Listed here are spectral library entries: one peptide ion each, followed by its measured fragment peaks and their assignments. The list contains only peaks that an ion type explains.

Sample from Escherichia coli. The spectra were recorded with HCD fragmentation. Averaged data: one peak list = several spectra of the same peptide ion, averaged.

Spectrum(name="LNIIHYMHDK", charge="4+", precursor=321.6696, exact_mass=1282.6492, mz=np.array([830.364, 693.303, 547.196, 530.238, 472.227, 463.222, 415.684, 414.211, 406.678, 399.200, 384.133, 381.186, 347.156, 315.153, 301.129, 277.459, 273.133, 269.106, 262.139, 253.094, 251.150, 245.113, 244.129, 228.134, 211.107, 200.139, 147.113, 136.076, 130.086, 129.102, 110.072, 104.053]), relInt=np.array([3, 27, 8, 13, 13, 2, 69, 5, 12, 19, 4, 4, 7, 7, 11, 2, 4, 3, 14, 17, 20, 2, 2, 11, 3, 36, 14, 24, 14, 28, 100, 2]), ann=["y6", "y5", "internal YMHD", "y4", "y7 2+", "y7-H2O 2+", "y6 2+", "internal IHY", "y6-H2O 2+", "y3", "internal MHD", "y3-H2O", "y5 2+", "y7 3+", "internal HY", "y6 3+", "internal HY-CO", "internal MH", "y2", "internal HD", "internal IH", "y2-NH3", "y2-H2O", "b2", "b2-NH3", "a2", "y1", "Imm-Y", "y1-NH3", "y1-H2O", "Imm-H", "Imm-M"])
Probability correct: 99%

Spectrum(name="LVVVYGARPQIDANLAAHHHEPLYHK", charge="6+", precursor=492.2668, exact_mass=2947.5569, mz=np.array([1060.528, 923.469, 786.408, 773.400, 768.401, 726.878, 670.334, 657.372, 634.817, 448.230, 447.234, 411.296, 383.301, 312.228, 285.167, 284.172, 266.161, 213.159]), relInt=np.array([9, 26, 8, 15, 8, 7, 16, 33, 8, 7, 10, 18, 13, 81, 14, 17, 18, 100]), ann=["y8", "y7", "y6", "y20 3+", "y6-H2O", "y12 2+", "y11 2+", "y5", "y10 2+", "internal YGAR", "y3", "b4", "a4", "b3", "internal GAR", "y2", "y2-H2O", "b2"])
Probability correct: 99%

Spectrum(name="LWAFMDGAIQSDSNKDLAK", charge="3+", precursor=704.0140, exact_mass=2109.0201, mz=np.array([1461.720, 1346.692, 1218.634, 1105.550, 1088.526, 1087.538, 977.491, 905.938, 890.461, 870.417, 796.884, 775.432, 731.364, 673.850, 609.821, 574.357, 446.262, 394.144, 375.134, 371.209, 357.178, 331.235, 304.097, 300.172, 272.176, 244.093, 218.150, 201.124, 159.092, 147.113, 130.087, 129.103, 120.081, 104.053, 101.072]), relInt=np.array([16, 15, 36, 48, 40, 13, 60, 25, 17, 17, 20, 22, 17, 20, 10, 8, 14, 9, 20, 25, 11, 16, 13, 94, 99, 42, 23, 10, 52, 30, 17, 63, 100, 16, 14]), ann=["y14", "y13", "y11", "y10", "y10-NH3", "y10-H2O", "y9", "y17 2+", "y8", "y16 2+", "y15 2+", "y7", "y14 2+", "y13 2+", "y11 2+", "y5", "y4", "internal FMD", "internal MDGA", "b3", "internal DGAI", "y3", "internal MDG", "b2", "a2", "internal DGA", "y2", "y2-NH3", "Imm-W", "y1", "y1-NH3", "y1-H2O", "Imm-F", "Imm-M", "Imm-Q"])
Probability correct: 99%

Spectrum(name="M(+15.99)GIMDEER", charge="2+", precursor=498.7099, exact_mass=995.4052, mz=np.array([849.378, 792.356, 679.271, 548.231, 466.715, 433.205, 415.193, 318.148, 304.162, 290.153, 287.135, 286.151, 254.150, 205.064, 177.069, 175.119, 158.092, 157.109, 141.066, 112.087, 104.053, 102.055]), relInt=np.array([27, 16, 100, 41, 15, 45, 6, 29, 75, 9, 9, 30, 23, 29, 17, 96, 21, 6, 11, 15, 20, 17]), ann=["y7", "y6", "y5", "y4", "p-CH4SO 2+", "y3", "y3-H2O", "b3", "y2", "a3", "y2-NH3", "y2-H2O", "b3-CH4SO", "b2", "a2", "y1", "y1-NH3", "y1-H2O", "b2-CH4SO", "Imm-R-NH3", "Imm-M", "Imm-E"])
Probability correct: 99%

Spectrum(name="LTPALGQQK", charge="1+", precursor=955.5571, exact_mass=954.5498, mz=np.array([842.471, 809.447, 791.443, 741.424, 724.396, 681.390, 663.380, 644.372, 595.318, 573.335, 556.308, 553.336, 496.311, 478.300, 467.261, 460.250, 443.224, 403.229, 385.218, 383.230, 365.218, 355.233, 339.201, 314.146, 299.170, 282.180, 275.170, 270.144, 257.161, 257.125, 215.139, 186.088, 169.097, 141.102, 129.102, 101.071, 86.097, 70.066]), relInt=np.array([3, 3, 3, 100, 13, 6, 3, 3, 11, 30, 2, 3, 7, 3, 17, 46, 7, 8, 8, 9, 3, 2, 2, 6, 4, 17, 12, 2, 7, 2, 3, 3, 23, 3, 7, 6, 6, 14]), ann=["y8", "b8", "b8-H2O", "y7", "y7-NH3", "b7", "b7-H2O", "y6", "internal PALGQQ", "y5", "y5-NH3", "b6", "b5", "b5-H2O", "internal PALGQ", "y4", "y4-NH3", "y3", "y3-H2O", "b4", "b4-H2O", "a4", "internal PALG", "internal GQQ", "internal LGQ", "internal PAL", "y2", "internal TPA", "y2-H2O", "internal QQ", "b2", "internal GQ", "internal PA", "internal PA-CO", "y1-H2O", "Imm-Q", "Imm-L/I", "Imm-P"])
Probability correct: 99%

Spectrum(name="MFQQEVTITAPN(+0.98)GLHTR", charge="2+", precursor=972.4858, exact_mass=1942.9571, mz=np.array([1665.853, 1648.834, 1537.798, 1520.775, 1519.786, 1409.740, 1391.728, 1280.697, 1262.680, 1181.628, 1163.618, 1080.580, 1060.520, 977.479, 967.496, 963.480, 959.465, 950.476, 949.485, 866.448, 864.391, 849.424, 848.431, 846.381, 824.427, 795.411, 778.388, 777.398, 763.344, 760.394, 746.320, 745.334, 735.354, 698.359, 664.273, 647.248, 646.263, 636.278, 583.332, 535.233, 533.236, 526.307, 518.207, 485.236, 413.226, 407.175, 404.193, 386.167, 368.156, 357.177, 339.165, 279.116, 276.166, 276.133, 258.108, 257.125, 251.121, 240.098, 239.114, 175.119]), relInt=np.array([2, 2, 16, 6, 2, 27, 4, 45, 2, 95, 5, 39, 2, 2, 100, 3, 5, 4, 4, 39, 6, 2, 2, 9, 5, 81, 4, 3, 11, 2, 3, 3, 3, 11, 26, 5, 3, 4, 59, 13, 7, 2, 3, 4, 8, 22, 7, 10, 4, 9, 2, 11, 7, 12, 9, 16, 18, 11, 5, 7]), ann=["y15", "y15-NH3", "y14", "y14-NH3", "y14-H2O", "y13", "y13-H2O", "y12", "y12-H2O", "y11", "y11-H2O", "y10", "b9-H2O", "b8", "y9", "p-H2O 2+", "b8-H2O", "y9-NH3", "y9-H2O", "y8", "b7", "y8-NH3", "y8-H2O", "b7-H2O", "y15-H2O 2+", "y7", "y7-NH3", "y7-H2O", "b6", "y14-H2O 2+", "b6-NH3", "b6-H2O", "a6", "y6", "b5", "b5-NH3", "b5-H2O", "a5", "y5", "b4", "internal FQQE", "y4", "b4-NH3", "internal QQEV", "y3", "b3", "internal FQQ", "internal QQE", "internal QQE-H2O", "internal QEV", "internal QEV-H2O", "b2", "y2", "internal FQ", "internal QE", "internal QQ", "a2", "internal QE-H2O", "internal HT", "y1"])
Probability correct: 99%